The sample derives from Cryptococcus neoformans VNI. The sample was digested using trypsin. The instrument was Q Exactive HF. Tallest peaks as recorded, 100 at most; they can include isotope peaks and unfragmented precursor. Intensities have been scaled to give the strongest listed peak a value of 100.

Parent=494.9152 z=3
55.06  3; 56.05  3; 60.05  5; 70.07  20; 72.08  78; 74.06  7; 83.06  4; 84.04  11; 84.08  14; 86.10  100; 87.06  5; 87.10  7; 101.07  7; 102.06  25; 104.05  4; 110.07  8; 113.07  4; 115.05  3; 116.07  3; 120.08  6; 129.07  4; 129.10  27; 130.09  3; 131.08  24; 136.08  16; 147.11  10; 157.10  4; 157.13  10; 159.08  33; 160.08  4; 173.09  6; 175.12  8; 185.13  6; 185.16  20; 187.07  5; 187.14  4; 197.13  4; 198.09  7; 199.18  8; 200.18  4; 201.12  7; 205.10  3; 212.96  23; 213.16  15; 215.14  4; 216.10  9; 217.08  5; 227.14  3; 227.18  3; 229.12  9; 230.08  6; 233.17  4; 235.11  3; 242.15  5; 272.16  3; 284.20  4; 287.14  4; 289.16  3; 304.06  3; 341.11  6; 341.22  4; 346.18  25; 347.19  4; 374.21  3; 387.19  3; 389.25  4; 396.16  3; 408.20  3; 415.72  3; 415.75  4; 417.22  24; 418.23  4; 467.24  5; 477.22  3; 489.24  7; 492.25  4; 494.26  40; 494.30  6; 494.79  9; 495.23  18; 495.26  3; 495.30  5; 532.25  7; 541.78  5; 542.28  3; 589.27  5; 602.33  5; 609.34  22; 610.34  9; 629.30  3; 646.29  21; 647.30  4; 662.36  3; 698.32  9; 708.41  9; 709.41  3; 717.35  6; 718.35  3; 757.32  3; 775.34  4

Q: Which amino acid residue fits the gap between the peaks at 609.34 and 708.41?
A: A gap of 99.07 fits valine (V), residue mass 99.07.

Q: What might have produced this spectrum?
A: KFIGYVEGGDAGNR
Posterior probability: 99%

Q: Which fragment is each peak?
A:
72.08,Imm-V
84.04,Imm-E-H2O
84.08,Imm-K-NH3
86.10,Imm-L/I
87.06,Imm-N
87.10,Imm-L/I isotope
101.07,AG-CO internal
102.06,Imm-E
115.05,GG internal
120.08,Imm-F
129.07,AG internal
136.08,Imm-Y
159.08,EG-CO internal
160.08,EG-CO internal isotope
175.12,y1
187.07,EG internal
201.12,VE-CO internal
229.12,VE internal
230.08,GGD internal
289.16,y2
346.18,y3
347.19,y3 isotope
389.25,b3
417.22,y4
418.23,y4 isotope
489.24,precursor-NH3^3+
532.25,y5
589.27,y6
609.34,b5
610.34,b5 isotope
646.29,y7
647.30,y7 isotope
708.41,b6
709.41,b6 isotope
757.32,y8-H2O
775.34,y8

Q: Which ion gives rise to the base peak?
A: What appears at m/z 86.10 is Imm-L/I, namely the immonium ion of leucine or isoleucine.

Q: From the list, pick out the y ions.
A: y1, y2, y3, y4, y5, y6, y7 and y8.

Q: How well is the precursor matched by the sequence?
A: Calc. m/z 494.9160, error -1.7 ppm.

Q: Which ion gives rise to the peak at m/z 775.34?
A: The m/z 775.34 peak is y8, meaning the last 8 residues (EGGDAGNR), charge 1+.